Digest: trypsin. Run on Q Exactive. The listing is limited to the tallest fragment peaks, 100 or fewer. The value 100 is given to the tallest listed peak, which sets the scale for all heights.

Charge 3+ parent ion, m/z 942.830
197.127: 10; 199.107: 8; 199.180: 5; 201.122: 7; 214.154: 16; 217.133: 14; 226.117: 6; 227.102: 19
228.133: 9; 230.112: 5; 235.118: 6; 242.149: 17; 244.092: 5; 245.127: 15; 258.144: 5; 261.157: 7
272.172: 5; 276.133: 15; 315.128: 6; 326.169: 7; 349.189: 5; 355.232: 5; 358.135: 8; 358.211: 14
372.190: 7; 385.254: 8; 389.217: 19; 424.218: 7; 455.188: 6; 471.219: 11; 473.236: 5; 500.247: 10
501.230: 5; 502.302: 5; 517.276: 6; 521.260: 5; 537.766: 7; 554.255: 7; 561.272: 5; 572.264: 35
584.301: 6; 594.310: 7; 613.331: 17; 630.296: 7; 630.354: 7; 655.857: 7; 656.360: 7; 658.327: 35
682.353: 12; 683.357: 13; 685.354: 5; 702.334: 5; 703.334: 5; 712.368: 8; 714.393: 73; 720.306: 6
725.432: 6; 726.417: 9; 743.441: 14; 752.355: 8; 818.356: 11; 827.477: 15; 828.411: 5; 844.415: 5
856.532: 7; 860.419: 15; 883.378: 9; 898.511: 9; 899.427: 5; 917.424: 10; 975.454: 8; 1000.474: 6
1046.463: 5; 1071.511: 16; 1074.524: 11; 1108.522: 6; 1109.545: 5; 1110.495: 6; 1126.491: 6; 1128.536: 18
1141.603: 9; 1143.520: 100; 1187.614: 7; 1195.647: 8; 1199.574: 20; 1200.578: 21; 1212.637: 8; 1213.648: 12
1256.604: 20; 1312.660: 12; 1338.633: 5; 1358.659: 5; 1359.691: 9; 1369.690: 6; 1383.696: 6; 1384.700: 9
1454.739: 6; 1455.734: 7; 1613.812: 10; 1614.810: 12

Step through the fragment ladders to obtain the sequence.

For the precursor at m/z 942.830 in charge state 3+, the neutral mass is 2825.468 Da.

Starting from water plus a proton (19.018), the y series reads from the C-terminus:
y2 261.157: +242.139 = possibly E + L/I, or K + N (order not shown)
y3 424.218: +163.061 = Y
y4 561.272: +137.054 = H
y5 658.327: +97.055 = P
y6 818.356: +160.029 = C(+57.02)
y7 917.424: +99.068 = V
y8 1046.463: +129.039 = E
y9 1143.520: +97.057 = P
y10 1256.604: +113.084 = L/I
y11 1369.690: +113.086 = L/I
y13 1613.812: +244.122 = possibly F + P, or L/I + M (order not shown)
Last y ion to whole peptide (MH+): 1212.66 = a gap, left open

From a start of one proton (1.007), the b ions read from the N-terminal end:
b2 242.149: +241.142 = possibly L/I + Q (order not shown)
b3 389.217: +147.068 = F
b4 517.276: +128.059 = Q
b5 630.354: +113.078 = L/I
b6 743.441: +113.087 = L/I
b7 856.532: +113.091 = L/I
b ion 1213.648: +357.116 = a gap, left open

Reading, N- to C-terminus: [gap 241.142]FQLLL[gap 357.116][gap 244.122]LLPEVC(+57.02)PHY[gap 242.139] (unresolved stretches are given as masses). L is written for L/I.

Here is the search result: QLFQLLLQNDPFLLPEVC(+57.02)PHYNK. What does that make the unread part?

Gap 241.142 -> QL (241.143)
Gap 357.116 -> QND (357.128)
Gap 244.122 -> PF (244.121)
Gap 242.139 -> NK (242.138)
The peptide's calculated mass is 2825.457 Da.

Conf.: 99%
Marked peaks: 261.157 (y2); 424.218 (y3); 561.272 (y4); 658.327 (y5); 818.356 (y6); 917.424 (y7); 1046.463 (y8); 1143.520 (y9); 572.264 (y9^2); 1256.604 (y10); 1369.690 (y11); 685.354 (y11^2); 1613.812 (y13); 242.149 (b2); 389.217 (b3); 517.276 (b4); 630.354 (b5); 743.441 (b6); 856.532 (b7); 1213.648 (b10); 1126.491 (y9-NH3); 372.190 (b3-NH3); 500.247 (b4-NH3); 613.331 (b5-NH3); 725.432 (b6-H2O); 726.417 (b6-NH3); 1195.647 (b10-H2O); 214.154 (a2); 326.169 (int PEV); 355.232 (int QLL); 358.135 (int QND); 358.211 (int PFL); 455.188 (int QNDP); 471.219 (int LQND); 473.236 (int DPFL); 502.302 (int LFQL); 720.306 (int PEVC(+57.02)PH); 1614.810 (y13 iso1)